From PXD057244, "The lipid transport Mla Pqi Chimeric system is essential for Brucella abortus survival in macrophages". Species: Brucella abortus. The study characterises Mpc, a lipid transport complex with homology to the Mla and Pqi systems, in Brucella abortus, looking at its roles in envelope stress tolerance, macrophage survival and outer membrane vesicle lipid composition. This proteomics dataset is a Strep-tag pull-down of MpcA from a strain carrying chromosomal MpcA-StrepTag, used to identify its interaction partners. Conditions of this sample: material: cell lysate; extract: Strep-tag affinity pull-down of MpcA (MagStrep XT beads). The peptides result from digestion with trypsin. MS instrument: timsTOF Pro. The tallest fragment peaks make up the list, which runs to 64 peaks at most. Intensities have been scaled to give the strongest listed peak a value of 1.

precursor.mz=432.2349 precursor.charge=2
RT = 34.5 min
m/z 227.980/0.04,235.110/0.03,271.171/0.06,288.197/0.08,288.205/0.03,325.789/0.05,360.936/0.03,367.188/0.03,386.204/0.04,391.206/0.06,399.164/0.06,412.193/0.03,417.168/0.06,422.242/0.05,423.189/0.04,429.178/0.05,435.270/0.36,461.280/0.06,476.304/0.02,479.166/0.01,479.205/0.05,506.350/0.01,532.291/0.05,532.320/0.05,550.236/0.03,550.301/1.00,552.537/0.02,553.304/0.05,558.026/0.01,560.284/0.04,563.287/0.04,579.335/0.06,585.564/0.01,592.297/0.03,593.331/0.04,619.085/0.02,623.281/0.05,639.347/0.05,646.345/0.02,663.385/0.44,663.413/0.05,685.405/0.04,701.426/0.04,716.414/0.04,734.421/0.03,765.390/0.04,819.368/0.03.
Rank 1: EAIDFLR, fairly confident, 95%
Elemental formula: C39H62N10O12
Precursor error: +0.4 ppm
Peak assignments:
m/z 227.980/0.04 [?],235.110/0.03 [?],271.171/0.06 [?],288.197/0.08 [?],288.205/0.03 [y2],325.789/0.05 [?],360.936/0.03 [?],367.188/0.03 [?],386.204/0.04 [?],391.206/0.06 [?],399.164/0.06 [?],412.193/0.03 [?],417.168/0.06 [?],422.242/0.05 [?],423.189/0.04 [?],429.178/0.05 [?],435.270/0.36 [y3],461.280/0.06 [?],476.304/0.02 [?],479.166/0.01 [?],479.205/0.05 [?],506.350/0.01 [?],532.291/0.05 [y4-H2O],532.320/0.05 [?],550.236/0.03 [?],550.301/1.00 [y4],552.537/0.02 [?],553.304/0.05 [?],558.026/0.01 [?],560.284/0.04 [?],563.287/0.04 [?],579.335/0.06 [?],585.564/0.01 [?],592.297/0.03 [?],593.331/0.04 [?],619.085/0.02 [?],623.281/0.05 [?],639.347/0.05 [?],646.345/0.02 [?],663.385/0.44 [y5],663.413/0.05 [?],685.405/0.04 [?],701.426/0.04 [?],716.414/0.04 [y6-H2O],734.421/0.03 [y6],765.390/0.04 [?],819.368/0.03 [?].